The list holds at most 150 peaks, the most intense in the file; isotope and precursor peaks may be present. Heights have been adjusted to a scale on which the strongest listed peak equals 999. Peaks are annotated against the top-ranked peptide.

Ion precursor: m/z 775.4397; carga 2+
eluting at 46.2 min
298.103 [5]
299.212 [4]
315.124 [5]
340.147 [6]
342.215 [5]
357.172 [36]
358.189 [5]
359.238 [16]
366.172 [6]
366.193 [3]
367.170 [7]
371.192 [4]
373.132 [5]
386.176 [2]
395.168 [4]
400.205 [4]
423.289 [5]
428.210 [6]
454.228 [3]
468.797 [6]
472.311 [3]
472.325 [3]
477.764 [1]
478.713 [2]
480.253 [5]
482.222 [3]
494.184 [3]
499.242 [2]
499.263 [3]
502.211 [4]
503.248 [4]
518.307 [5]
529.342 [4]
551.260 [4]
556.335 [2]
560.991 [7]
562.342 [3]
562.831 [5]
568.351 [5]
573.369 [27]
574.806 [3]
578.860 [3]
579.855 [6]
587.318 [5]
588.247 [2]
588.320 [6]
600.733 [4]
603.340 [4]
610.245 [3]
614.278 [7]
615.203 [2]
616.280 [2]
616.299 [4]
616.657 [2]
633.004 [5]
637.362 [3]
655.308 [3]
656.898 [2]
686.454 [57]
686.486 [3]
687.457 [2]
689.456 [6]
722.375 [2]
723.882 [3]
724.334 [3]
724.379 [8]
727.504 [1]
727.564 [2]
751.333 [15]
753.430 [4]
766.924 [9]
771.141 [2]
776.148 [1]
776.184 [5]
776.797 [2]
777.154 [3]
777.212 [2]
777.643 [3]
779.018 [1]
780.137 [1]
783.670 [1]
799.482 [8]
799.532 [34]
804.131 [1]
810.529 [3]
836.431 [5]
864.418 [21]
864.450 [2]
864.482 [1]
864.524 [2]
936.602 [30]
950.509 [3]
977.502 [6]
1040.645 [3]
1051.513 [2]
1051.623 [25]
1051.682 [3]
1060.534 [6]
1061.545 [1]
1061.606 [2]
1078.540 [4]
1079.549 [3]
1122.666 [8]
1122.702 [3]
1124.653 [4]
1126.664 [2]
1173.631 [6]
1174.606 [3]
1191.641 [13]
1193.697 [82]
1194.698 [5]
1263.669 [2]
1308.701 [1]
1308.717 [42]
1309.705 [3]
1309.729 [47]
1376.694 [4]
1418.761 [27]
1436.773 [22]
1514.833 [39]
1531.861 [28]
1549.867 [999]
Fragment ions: [(359.238, "y3"), (472.325, "y4"), (573.369, "y5"), (686.454, "y6"), (799.532, "y7"), (936.602, "y8"), (468.797, "y8++"), (1051.623, "y9"), (1122.666, "y10"), (1193.697, "y11"), (1308.717, "y12"), (1436.773, "y13"), (357.172, "b3"), (428.210, "b4"), (499.242, "b5"), (614.278, "b6"), (751.333, "b7"), (864.418, "b8"), (977.502, "b9"), (1078.540, "b10"), (1191.641, "b11"), (342.215, "y3-NH3"), (556.335, "y5-NH3"), (1418.761, "y13-H2O"), (340.147, "b3-NH3"), (482.222, "b5-NH3"), (367.170, "b7-H2O++"), (480.253, "b9-H2O++"), (1060.534, "b10-H2O"), (1173.631, "b11-H2O"), (1174.606, "b11-NH3"), (587.318, "b11-H2O++"), (766.924, "precursor-NH3++"), (1549.867, "precursor"), (366.172, "int(DHL)"), (373.132, "int(DAAD)"), (395.168, "int(AADH)"), (687.457, "y6 iso1"), (1061.545, "b10-H2O iso1"), (1079.549, "b10 iso1"), (1194.698, "y11 iso1"), (1309.729, "y12 iso1")]
Leading candidate: LQDAADHLLTIIAR
P(correct): 0.99
Modified residues: none | Chemical formula: C68H116N20O21 | Precursor mass error: +1.6 ppm | Share of listed intensity explained: 83% | Cleavages seen: 11 of 13 | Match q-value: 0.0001 | From protein: Thioredoxin (CCNA_00109, A0A0H3C5Z7) | Organism: Caulobacter vibrioides | Observed mass: 1548.865 Da | Order not shown by the fragments: I12-R14

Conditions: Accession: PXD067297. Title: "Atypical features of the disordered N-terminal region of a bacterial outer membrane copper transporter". The sample was obtained from Caulobacter vibrioides NA1000. Sample details: strain: NA1000; medium: PYE. enzyme=trypsin. Which instrument? timsTOF Pro.